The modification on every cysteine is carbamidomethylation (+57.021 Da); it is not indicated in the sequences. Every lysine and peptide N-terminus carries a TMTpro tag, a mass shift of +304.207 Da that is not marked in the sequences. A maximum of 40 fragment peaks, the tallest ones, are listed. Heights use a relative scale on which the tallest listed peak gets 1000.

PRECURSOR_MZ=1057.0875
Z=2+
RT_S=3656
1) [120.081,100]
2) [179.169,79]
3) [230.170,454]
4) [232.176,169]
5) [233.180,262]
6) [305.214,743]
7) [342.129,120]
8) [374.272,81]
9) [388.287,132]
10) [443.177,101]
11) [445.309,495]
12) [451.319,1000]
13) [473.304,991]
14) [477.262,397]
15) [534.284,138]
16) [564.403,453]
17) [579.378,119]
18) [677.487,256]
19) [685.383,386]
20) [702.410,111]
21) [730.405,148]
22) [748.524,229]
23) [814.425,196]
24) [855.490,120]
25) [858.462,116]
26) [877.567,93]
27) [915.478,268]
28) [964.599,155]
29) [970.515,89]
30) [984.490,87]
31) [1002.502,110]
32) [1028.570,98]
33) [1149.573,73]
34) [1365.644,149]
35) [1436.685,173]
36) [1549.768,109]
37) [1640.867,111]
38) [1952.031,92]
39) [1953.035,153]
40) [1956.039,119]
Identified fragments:
- 451.319: y(1)
- 473.304: b(2)
- 305.214: cleaved tag
- 445.309: a(2)
- 564.403: y(2)
- 685.383: b(4)
- 915.478: b(6)
- 677.487: y(3)
- 748.524: y(4)
- 814.425: b(5)
- 1436.685: b(11)
- 964.599: y(6)
- 1365.644: b(10)
- 342.129: internal PDE
- 1640.867: y(12)
- 1002.502: b(7)
- 1549.768: b(12)
- 443.177: internal PDET
- 120.081: imm F
- 877.567: y(5)
- 984.490: b(7)-H2O
- 374.272: a(1)
- 1149.573: b(8)
Best candidate: PAPDETSFSEALLK 99%
PTMs: only the fixed ones
Formula: C83[13C]14H155N17[15N]4O30
Theoretical neutral mass: 2112.1600 Da
Intensity explained: 70%
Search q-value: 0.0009
Source protein: Interleukin enhancer-binding factor 2 (ILF2, Q12905)

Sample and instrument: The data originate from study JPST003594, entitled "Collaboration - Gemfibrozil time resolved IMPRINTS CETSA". The sample originates from Homo sapiens. Sample details: strain: PC3; fraction: 8. Protease used: trypsin. Precursors were fragmented using HCD; instrument: Q Exactive.